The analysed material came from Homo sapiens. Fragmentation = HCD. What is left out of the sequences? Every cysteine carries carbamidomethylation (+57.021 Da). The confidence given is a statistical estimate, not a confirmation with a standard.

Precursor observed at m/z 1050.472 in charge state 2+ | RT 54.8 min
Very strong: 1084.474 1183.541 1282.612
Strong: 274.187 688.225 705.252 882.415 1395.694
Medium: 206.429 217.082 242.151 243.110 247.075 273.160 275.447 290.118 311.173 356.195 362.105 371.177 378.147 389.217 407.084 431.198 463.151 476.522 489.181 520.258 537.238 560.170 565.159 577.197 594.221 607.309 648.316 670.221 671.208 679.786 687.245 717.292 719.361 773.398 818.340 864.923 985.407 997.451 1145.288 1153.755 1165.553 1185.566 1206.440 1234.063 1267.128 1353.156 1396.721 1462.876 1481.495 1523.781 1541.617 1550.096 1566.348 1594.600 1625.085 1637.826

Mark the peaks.
y(2)+ +RV	274.19
y(3)+ +D	389.22
y(4)+ +M	520.26
y(5)+ +Q	648.32
y(6)+ +A	719.36
y(7)+ +Y	882.42
y(8)+ +D	997.45
y(9)+ +S	1084.47
y(10)+ +V	1183.54
y(11)+ +V	1282.61
y(12)+ +I	1395.69
y(13)+ +Q	1523.78
y(14)+ +N	1637.83
b(2)+ +TD	217.08
b(4)+ +MD	463.15
b(5)+ +N	577.20
b(6)+ +Q	705.25
b(7)+ +I	818.34
y(10)-H2O+	1165.55
b(5)-NH3+	560.17
b(6)-H2O+	687.25
b(6)-NH3+	688.23
internal QI	242.15
internal NQ	243.11
internal DM	247.08
internal NQI	356.20
internal DMD	362.11
internal MDNQ	489.18

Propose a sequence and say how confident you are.
TDMDNQIVVSDYAQMDRV - 99%